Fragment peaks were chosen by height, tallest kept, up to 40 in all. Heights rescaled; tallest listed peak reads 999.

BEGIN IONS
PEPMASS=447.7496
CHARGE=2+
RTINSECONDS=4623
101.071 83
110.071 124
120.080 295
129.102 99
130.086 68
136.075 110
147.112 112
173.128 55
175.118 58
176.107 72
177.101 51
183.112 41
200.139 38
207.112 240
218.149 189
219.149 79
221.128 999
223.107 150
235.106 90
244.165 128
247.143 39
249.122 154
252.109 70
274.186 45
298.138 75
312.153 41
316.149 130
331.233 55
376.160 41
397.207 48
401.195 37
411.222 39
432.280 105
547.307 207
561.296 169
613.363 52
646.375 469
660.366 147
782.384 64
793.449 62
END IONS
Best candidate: TFVDTIAK (0.99)
Modifications: none; Formula: C41H67N9O13; Calculated mass: 893.4858 Da; Precursor error: -1.3 ppm; Bonds covered: 7 of 7; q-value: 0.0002; Species: Vibrio cholerae; Precursor neutral mass: 893.485 Da; Residues whose order the peaks leave open: none
Annotated peaks: 120.08 is F immonium | 129.10 is y1-H2O | 130.09 is y1-NH3 | 147.11 is y1 | 200.14 is y2-H2O | 218.15 is y2 | 219.15 is int FV-CO | 221.13 is a2 | 247.14 is int FV | 249.12 is b2 | 298.14 is int VDT-H2O | 316.15 is int VDT | 331.23 is y3 | 432.28 is y4 | 547.31 is y5 | 646.38 is y6 | 793.45 is y7

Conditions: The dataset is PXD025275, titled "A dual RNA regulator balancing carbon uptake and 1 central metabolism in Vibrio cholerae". The sample was prepared from Vibrio cholerae O1 biovar El Tor str. N16961. Conditions of this sample: material: cell lysate immunoprecipitate; genotype: wild type with SPA-tagged vcdP over-expression plasmid; treatment: anti-FLAG pull-down; medium: LB; time: mid-log phase. Protease: trypsin. MS/MS on Q Exactive Plus, fragmentation by HCD.